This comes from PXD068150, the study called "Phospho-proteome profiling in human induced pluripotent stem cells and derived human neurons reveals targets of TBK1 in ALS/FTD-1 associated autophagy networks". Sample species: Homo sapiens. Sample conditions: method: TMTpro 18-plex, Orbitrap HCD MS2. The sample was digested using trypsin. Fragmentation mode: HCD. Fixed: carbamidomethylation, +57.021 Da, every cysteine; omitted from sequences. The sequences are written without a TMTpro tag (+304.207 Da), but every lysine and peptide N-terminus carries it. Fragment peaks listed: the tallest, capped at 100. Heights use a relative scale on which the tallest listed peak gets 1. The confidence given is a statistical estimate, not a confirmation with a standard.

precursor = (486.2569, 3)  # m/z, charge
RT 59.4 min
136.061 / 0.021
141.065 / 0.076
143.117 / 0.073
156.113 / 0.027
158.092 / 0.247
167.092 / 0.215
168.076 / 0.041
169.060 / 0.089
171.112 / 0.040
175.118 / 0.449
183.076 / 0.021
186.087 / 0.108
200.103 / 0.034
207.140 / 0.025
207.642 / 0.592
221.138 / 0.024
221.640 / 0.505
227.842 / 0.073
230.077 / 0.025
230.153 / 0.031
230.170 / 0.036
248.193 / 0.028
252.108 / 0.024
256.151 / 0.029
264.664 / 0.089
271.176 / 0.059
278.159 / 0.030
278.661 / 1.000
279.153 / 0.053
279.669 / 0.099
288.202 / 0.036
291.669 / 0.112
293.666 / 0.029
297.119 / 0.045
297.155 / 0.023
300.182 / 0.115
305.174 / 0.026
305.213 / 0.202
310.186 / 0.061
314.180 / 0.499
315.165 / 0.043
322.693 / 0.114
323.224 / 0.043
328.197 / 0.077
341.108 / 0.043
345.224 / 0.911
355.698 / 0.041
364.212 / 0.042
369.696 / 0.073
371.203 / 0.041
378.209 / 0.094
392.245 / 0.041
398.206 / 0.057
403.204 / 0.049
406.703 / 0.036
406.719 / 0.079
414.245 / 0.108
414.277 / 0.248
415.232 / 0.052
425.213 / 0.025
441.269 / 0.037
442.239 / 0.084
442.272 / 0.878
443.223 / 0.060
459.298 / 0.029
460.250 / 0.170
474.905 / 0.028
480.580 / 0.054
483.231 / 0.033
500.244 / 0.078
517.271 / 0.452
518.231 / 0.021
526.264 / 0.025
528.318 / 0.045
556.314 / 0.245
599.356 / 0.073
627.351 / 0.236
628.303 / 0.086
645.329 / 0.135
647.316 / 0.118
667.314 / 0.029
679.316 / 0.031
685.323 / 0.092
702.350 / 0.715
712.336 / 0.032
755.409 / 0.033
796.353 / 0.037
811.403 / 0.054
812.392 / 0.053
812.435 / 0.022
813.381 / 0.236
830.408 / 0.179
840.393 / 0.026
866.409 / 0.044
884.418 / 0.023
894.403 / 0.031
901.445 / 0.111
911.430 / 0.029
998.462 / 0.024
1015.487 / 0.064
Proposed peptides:
1) HNAQGQGN[Deamidated]GLR - 0.99
Precursor mass error: -1.0 ppm
Explained intensity: 73%
Bonds covered: 10 of 10
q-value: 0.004
Protein match: Protein phosphatase 1A (PPM1A, P35813)
Peak annotations:
| m/z | ion |
|---|---|
| 143.117 | int GL-28 |
| 158.092 | y1-17 |
| 171.112 | int GL |
| 175.118 | y1 |
| 186.087 | int NA |
| 200.103 | int AQ |
| 221.640 | b1(2+) |
| 230.077 | int GN[Deamidated]G |
| 271.176 | y2-17 |
| 278.661 | b2(2+) |
| 288.202 | y2 |
| 305.174 | b3-18(2+) |
| 305.213 | intact tag |
| 314.180 | b3(2+) |
| 328.197 | y3-17 |
| 345.224 | y3 |
| 369.696 | b4-17(2+) |
| 378.209 | b4(2+) |
| 398.206 | b5-17(2+) |
| 406.719 | b5(2+) |
| 414.277 | a1 |
| 442.239 | y4-18 |
| 442.272 | b1 |
| 443.223 | y4-17 |
| 460.250 | y4 |
| 480.580 | precursor-17(3+) |
| 500.244 | y5-17 |
| 517.271 | y5 |
| 528.318 | a2 |
| 556.314 | b2 |
| 599.356 | a3 |
| 627.351 | b3 |
| 628.303 | y6-17 |
| 645.329 | y6 |
| 685.323 | y7-17 |
| 702.350 | y7 |
| 755.409 | b4 |
| 812.435 | b5 |
| 813.381 | y8-17 |
| 830.408 | y8 |
| 884.418 | y9-17 |
| 901.445 | y9 |
| 998.462 | y10-17 |
| 1015.487 | y10 |